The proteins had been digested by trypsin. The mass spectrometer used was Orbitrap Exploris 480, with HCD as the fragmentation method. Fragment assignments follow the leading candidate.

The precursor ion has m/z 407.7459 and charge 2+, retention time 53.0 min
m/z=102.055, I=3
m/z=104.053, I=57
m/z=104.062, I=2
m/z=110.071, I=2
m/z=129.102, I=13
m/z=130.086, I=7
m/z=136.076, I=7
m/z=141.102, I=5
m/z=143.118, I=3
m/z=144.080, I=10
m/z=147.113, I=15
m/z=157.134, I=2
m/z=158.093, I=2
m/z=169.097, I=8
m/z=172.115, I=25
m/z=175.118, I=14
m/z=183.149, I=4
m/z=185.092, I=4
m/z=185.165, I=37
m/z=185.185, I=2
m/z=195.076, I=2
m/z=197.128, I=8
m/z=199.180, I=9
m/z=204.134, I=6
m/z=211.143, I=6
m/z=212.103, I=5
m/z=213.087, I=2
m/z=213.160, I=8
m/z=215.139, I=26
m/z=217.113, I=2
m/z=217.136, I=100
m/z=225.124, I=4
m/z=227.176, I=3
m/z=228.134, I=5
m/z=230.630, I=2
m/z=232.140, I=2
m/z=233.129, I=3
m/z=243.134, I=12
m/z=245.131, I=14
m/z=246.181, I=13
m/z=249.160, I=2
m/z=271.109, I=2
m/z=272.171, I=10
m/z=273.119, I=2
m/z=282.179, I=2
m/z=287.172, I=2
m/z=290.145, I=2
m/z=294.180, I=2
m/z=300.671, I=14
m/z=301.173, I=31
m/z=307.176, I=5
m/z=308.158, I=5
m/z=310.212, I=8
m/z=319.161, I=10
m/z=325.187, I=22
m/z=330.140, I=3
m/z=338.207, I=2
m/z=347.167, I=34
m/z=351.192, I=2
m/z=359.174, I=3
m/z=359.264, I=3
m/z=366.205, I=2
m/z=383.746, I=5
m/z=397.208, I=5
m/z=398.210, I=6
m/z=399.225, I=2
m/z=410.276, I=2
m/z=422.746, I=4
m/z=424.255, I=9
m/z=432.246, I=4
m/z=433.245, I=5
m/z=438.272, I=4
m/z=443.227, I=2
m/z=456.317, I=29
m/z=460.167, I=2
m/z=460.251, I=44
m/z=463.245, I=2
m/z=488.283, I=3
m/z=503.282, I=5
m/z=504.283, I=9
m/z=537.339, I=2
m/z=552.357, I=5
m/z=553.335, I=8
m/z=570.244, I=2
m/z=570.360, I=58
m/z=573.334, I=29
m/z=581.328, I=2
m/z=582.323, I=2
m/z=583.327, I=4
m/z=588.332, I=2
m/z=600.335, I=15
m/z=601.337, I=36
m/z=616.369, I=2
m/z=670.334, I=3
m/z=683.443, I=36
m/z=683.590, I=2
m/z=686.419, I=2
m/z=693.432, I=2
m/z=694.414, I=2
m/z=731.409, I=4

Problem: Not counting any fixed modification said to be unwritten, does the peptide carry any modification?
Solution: Nope.

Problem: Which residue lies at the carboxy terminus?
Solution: Lysine (K)

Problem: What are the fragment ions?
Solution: 147.11 = y1 +K | 246.18 = y2 +V | 359.26 = y3 +I | 456.32 = y4 +P | 570.36 = y5 +N | 683.44 = y6 +I | 245.13 = b2 +MI | 359.17 = b3 +N | 129.10 = y1-H2O | 130.09 = y1-NH3 | 553.34 = y5-NH3 | 217.14 = a2 | 310.21 = internal PIV | 325.19 = internal INP | 424.26 = internal NPIV | 438.27 = internal INPI | 104.05 = imm(M)

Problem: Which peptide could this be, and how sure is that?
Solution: MINPIVK
ID confidence: 99%